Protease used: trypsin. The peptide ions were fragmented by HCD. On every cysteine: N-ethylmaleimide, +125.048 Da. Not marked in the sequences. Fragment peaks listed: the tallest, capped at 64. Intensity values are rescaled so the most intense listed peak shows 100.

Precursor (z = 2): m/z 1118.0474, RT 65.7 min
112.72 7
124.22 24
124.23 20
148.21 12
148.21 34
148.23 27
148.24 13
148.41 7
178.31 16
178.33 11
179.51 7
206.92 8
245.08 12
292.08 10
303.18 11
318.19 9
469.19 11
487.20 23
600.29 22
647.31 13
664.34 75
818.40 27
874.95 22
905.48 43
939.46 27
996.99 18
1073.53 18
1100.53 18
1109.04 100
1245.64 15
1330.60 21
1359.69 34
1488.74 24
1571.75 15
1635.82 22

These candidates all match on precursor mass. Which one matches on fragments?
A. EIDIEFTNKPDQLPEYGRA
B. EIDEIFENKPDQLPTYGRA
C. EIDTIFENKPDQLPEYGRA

B fits best.

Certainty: 0.99
Assigned peaks: precursor-H2O++ at 1109.04, y6+ at 664.34, y8+ at 905.48, y12+ at 1359.69, y14++ at 818.40, y16++ at 939.46, y13+ at 1488.74, b4+ at 487.20, y14+ at 1635.82, b5+ at 600.29, y15++ at 874.95, b11+ at 1330.60, y17++ at 996.99, b9-H2O+ at 1100.53, b18++ at 1073.53, y11+ at 1245.64, b13+ at 1571.75, y6-NH3+ at 647.31, int DE at 245.08, y3+ at 303.18, b4-H2O+ at 469.19